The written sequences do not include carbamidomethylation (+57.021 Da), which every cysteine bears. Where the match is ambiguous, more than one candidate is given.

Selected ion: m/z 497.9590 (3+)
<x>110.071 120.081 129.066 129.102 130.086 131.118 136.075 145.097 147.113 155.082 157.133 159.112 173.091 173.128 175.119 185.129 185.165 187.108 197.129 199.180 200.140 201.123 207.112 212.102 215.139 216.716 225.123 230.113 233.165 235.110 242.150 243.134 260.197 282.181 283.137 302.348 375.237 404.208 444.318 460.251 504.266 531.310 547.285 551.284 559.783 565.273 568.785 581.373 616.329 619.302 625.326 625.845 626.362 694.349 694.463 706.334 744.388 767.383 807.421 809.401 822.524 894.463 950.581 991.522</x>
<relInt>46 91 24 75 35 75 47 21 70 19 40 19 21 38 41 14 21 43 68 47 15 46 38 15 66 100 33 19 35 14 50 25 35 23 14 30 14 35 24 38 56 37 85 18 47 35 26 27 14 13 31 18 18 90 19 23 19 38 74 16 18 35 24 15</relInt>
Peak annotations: 110.071 is imm. H | 129.102 is y1-H2O | 130.086 is y1-NH3 | 147.113 is y1 | 225.123 is b2-NH3 | 242.150 is b2 | 260.197 is y2 | 444.318 is y4 | 531.310 is y9-NH3²⁺ | 581.373 is y5 | 694.463 is y6 | 822.524 is y7 | 894.463 is b8-NH3 | 950.581 is y8
Suggested sequence: LQATQQQIHALIK
Probability correct: 99%
Molecular formula: C66H114N20O19 | Error: -1.2 ppm | Cleavages seen: 8 of 12 | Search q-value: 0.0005 | Neutral mass: 1490.855 Da

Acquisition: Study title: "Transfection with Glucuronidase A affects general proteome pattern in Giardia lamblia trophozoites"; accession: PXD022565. Species: Giardia duodenalis assemblage B. Trophozoite pellets lysed in 8 M urea, reduced, alkylated, acetone precipitated, trypsin digested; 500 ng injected in triplicate on EASY-nLC 1000 C18 60 min gradient, Q Exactive HF, top-15 data-dependent acquisition. Sample conditions: strain: WBC6; material: trophozoites; genotype: wild type (untransfected); medium: modified TYI-S-33. Digestion of the proteins employed trypsin. Fragmentation by HCD; spectra measured on Q Exactive HF.